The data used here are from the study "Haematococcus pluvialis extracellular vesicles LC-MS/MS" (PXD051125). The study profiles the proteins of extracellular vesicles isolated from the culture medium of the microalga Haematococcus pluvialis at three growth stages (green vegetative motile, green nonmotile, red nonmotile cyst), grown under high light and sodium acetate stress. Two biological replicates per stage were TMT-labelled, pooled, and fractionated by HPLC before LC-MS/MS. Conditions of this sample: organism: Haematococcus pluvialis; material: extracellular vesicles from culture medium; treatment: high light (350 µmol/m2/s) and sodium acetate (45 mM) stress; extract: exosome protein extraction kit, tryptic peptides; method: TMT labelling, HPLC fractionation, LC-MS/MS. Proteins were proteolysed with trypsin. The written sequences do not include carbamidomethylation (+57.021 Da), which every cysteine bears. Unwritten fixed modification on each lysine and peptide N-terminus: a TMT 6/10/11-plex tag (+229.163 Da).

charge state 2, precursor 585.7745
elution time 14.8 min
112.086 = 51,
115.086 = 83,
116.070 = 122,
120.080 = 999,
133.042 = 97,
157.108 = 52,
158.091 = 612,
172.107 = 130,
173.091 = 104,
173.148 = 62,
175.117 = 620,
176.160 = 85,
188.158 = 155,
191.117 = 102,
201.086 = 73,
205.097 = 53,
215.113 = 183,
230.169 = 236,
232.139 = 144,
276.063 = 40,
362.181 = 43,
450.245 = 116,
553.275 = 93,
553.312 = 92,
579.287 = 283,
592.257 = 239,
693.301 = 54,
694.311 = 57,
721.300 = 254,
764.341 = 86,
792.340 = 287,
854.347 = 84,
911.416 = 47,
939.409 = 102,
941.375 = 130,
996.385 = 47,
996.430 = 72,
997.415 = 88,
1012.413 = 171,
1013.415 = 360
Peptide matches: {"SCDEAFGR": "99%"}
Modifications: only the fixed ones
Calculated mass: 1169.5338 Da
Mass error: +0.5 ppm
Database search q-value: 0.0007
Observed mass: 1169.534 Da
Order not fixed by the main ion series: none
Ion assignments:
120.080  Imm-F
175.117  y1
158.091  y1-NH3
792.340  b5
579.287  y5
721.300  b4
592.257  b3
230.169  whole tag
215.113  y2-NH3
232.139  y2
450.245  y4
173.091  internal EA-CO
939.409  b6
133.042  Imm-C(cam)
764.341  a5
854.347  y7
201.086  internal EA
996.430  b7
694.311  y6
205.097  internal FG
157.108  y1-H2O
112.086  Imm-R-NH3
911.416  a6
362.181  y3-NH3
276.063  internal CD